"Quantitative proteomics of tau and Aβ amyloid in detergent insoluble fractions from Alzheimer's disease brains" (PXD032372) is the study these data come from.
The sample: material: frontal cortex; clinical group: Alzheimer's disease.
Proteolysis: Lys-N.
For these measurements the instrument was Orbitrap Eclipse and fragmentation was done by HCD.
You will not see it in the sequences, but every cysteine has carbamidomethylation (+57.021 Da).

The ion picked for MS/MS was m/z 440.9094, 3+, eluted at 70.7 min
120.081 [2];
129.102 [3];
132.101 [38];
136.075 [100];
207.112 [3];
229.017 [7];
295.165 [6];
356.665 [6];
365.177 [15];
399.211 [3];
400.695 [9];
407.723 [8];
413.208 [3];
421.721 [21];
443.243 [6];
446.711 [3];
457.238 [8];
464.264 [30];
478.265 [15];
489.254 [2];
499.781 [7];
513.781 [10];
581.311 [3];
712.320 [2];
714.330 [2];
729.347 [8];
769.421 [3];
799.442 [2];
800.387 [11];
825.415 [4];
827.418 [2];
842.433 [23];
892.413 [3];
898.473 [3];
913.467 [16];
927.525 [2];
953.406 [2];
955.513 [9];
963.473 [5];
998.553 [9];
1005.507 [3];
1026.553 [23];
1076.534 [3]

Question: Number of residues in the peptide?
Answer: The peptide is 11 residues long.

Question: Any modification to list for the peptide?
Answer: Nope.

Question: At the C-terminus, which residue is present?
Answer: Residue: leucine or isoleucine (L/I).

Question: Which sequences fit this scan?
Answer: KEERADLIAYL
Reliability: secure

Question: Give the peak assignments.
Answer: y1 +L at 132.101 | y2 +Y at 295.165 | b6 at 729.347 | b6^2 at 365.177 | b7 +L at 842.433 | b7^2 at 421.721 | b8 +I at 955.513 | b8^2 at 478.265 | b9 +A at 1026.553 | b9^2 at 513.781 | b6-17 at 712.320 | b6-17^2 at 356.665 | b7-17 at 825.415 | b7-17^2 at 413.208 | a8 at 927.525 | a9 at 998.553 | imm Y at 136.075